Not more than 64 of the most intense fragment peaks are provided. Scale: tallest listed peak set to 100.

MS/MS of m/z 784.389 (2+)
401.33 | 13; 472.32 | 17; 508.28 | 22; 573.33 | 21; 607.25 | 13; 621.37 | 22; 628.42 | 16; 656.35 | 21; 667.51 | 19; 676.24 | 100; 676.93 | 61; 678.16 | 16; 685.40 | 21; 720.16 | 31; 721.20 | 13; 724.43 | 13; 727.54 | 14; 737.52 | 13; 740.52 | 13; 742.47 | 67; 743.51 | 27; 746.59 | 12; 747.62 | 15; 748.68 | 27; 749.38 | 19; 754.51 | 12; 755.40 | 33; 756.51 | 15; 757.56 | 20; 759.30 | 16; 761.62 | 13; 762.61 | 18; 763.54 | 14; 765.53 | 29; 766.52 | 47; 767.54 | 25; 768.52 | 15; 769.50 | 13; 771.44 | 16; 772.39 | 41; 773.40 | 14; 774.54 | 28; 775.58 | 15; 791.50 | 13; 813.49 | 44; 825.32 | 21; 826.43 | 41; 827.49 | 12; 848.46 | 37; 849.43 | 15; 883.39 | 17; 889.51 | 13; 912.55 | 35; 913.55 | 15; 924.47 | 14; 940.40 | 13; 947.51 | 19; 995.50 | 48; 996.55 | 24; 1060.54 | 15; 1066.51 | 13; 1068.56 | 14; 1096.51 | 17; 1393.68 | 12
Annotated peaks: 508.28 = y4+; 573.33 = b6+; 621.37 = y5+; 676.24 = y13++; 749.38 = a8+; 759.30 = b8-H2O+; 791.50 = y7+; 848.46 = y8+; 849.43 = y8+ isotope; 947.51 = b10+; 995.50 = y9+; 996.55 = y9+ isotope; 1060.54 = b11+; 1066.51 = y10+; 1393.68 = b14+
Possible peptides:
1) TDPTSAFGGIIAFN[Deamidated]R 98%
Modified residues: deamidation on N14 | Molecular formula: C70H106N18O23 | Calculated monoisotopic mass: 1566.7678 Da | Bond coverage: 8 of 14 | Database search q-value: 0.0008 | Neutral mass: 1566.763 Da | Stretches of unproven order: T1-D2, P3-S5, G9-I10, A12-N14

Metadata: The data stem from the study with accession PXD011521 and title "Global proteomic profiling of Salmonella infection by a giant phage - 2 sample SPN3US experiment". The study profiles the proteome of Salmonella enterica serovar Typhimurium cells infected with the giant phage SPN3US. It compares them with an uninfected culture at 20 minutes post infection. Each sample's gel lane was cut into six slices that were analysed separately. The proteins underwent trypsin digestion. Recorded on LTQ Orbitrap Velos. Fragment tolerance: 0.5 m/z.